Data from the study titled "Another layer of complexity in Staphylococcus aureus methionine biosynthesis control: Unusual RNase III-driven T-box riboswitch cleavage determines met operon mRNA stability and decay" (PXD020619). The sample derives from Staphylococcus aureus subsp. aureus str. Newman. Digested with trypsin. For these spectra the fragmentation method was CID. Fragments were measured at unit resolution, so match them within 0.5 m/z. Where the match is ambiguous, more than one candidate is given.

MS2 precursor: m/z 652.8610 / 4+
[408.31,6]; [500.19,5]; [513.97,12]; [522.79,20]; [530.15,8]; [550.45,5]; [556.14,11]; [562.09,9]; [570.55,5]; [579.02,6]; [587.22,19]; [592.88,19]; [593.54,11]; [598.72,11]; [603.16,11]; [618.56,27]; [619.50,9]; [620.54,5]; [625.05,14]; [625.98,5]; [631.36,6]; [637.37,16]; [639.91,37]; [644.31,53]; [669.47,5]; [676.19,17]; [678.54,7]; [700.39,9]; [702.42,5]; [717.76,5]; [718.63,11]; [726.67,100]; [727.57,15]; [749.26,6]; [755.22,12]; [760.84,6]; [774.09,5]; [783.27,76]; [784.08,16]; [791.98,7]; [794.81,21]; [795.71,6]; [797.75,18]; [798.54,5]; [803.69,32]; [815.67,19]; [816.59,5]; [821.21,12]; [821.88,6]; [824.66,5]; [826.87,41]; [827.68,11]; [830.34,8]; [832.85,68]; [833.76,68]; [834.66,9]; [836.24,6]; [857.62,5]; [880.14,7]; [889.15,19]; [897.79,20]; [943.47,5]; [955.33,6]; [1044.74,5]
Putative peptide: ISKEELDQTLTDLHKENLLLQK - 0.99
Elemental formula: C114H194N30O39
Theoretical neutral mass: 2607.4119 Da
Intensity explained: 40%
Bond coverage: 11 of 21
Protein match: 5-methyltetrahydropteroyltriglutamate--homocysteine methyltransferase (metE, A6QE38)
Residues: 32-53
Ion assignments:
y14 3+: 556.14
y9 2+: 562.09
b5: 587.22
y10 2+: 618.56
y16 3+: 637.37
y11 2+: 676.19
b6: 700.39
y12 2+: 726.67
y13 2+: 783.27
y20 3+ or b14-H2O 2+: 803.69
y21 3+: 832.85
y7: 857.62
y15 2+: 897.79
b8: 943.47